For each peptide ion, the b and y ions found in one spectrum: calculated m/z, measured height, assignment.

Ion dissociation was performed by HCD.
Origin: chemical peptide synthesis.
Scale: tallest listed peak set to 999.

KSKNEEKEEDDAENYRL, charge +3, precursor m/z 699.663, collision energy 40
[132.10,53] = y1 | [216.13,395] = b2 | [288.20,158] = y2 | [344.23,79] = b3 | [422.73,53] = b7^2+ | [451.27,237] = y3 | [487.25,79] = b8^2+ | [498.23,79] = y8^2+ | [551.77,79] = b9^2+ | [565.31,578] = y4
[587.31,53] = b5 | [609.29,53] = b10^2+ | [691.32,105] = y11^2+ | [694.35,473] = y5 | [716.36,210] = b6 | [765.39,999] = y6 | [844.45,53] = b7 | [877.38,79] = y14^2+ | [880.42,684] = y7 | [984.94,53] = y16^2+
[995.44,447] = y8 | [1124.49,395] = y9 | [1253.53,237] = y10 | [1381.62,53] = y11

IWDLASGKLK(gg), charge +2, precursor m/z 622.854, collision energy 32
[261.16,190] = y1 | [300.17,320] = b2 | [374.24,340] = y2 | [415.20,719] = b3 | [502.33,110] = y3 | [528.28,120] = b4 | [559.36,340] = y4 | [566.31,90] = y9^2+ | [646.39,749] = y5 | [717.43,809] = y6
[830.51,360] = y7 | [945.54,999] = y8 | [1131.62,150] = y9

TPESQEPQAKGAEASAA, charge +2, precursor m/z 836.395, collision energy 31
[161.09,120] = y2 | [199.11,340] = b2 | [248.12,90] = y3 | [319.16,60] = y4 | [328.15,310] = b3 | [415.18,180] = b4 | [543.24,270] = b5 | [612.80,70] = b12^2+ | [672.28,849] = b6 | [677.32,130] = b13^2+
[704.36,220] = y8 | [712.84,150] = b14^2+ | [756.35,190] = b15^2+ | [775.39,150] = y9 | [785.87,170] = y16^2+ | [791.87,130] = b16^2+ | [897.39,120] = b8 | [903.45,50] = y10 | [968.43,290] = b9 | [1000.51,999] = y11
[1096.53,60] = b10 | [1129.55,180] = y12 | [1224.59,110] = b12 | [1344.64,170] = y14 | [1424.67,70] = b14 | [1473.68,80] = y15

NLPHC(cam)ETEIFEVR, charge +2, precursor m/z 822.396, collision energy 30
[175.12,30] = y1 | [228.13,40] = b2 | [274.19,70] = y2 | [325.19,30] = b3 | [403.23,10] = y3 | [462.25,20] = b4 | [550.30,30] = y4 | [622.28,10] = b5 | [660.31,240] = y10^2+ | [663.38,20] = y5
[708.83,999] = y11^2+ | [765.37,40] = y12^2+ | [792.43,20] = y6 | [893.47,50] = y7 | [1022.52,70] = y8 | [1182.55,230] = y9 | [1319.60,50] = y10 | [1416.66,110] = y11

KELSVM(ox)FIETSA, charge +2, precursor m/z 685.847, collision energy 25
[177.09,999] = y2 | [258.14,70] = b2 | [278.13,539] = y3 | [352.69,60] = b6^2+ | [371.23,120] = b3 | [407.18,280] = y4 | [426.22,90] = b7^2+ | [458.26,80] = b4 | [482.76,190] = b8^2+ | [520.26,130] = y5
[547.28,300] = b9^2+ | [557.33,290] = b5 | [597.81,400] = b10^2+ | [641.32,180] = b11^2+ | [667.33,170] = y6 | [704.36,270] = b6 | [851.43,420] = b7 | [964.52,719] = b8 | [1093.56,819] = b9 | [1194.61,290] = b10

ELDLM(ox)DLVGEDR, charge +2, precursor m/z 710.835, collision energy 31
[175.12,170] = y1 | [243.13,80] = b2 | [290.15,240] = y2 | [358.16,200] = b3 | [419.19,60] = y3 | [471.24,50] = b4 | [475.72,20] = y8^2+ | [476.21,999] = y4 | [532.26,60] = y9^2+ | [575.28,659] = y5
[618.28,20] = b5 | [688.36,360] = y6 | [733.31,20] = b6 | [803.39,789] = y7 | [950.42,500] = y8 | [1063.51,180] = y9 | [1178.54,350] = y10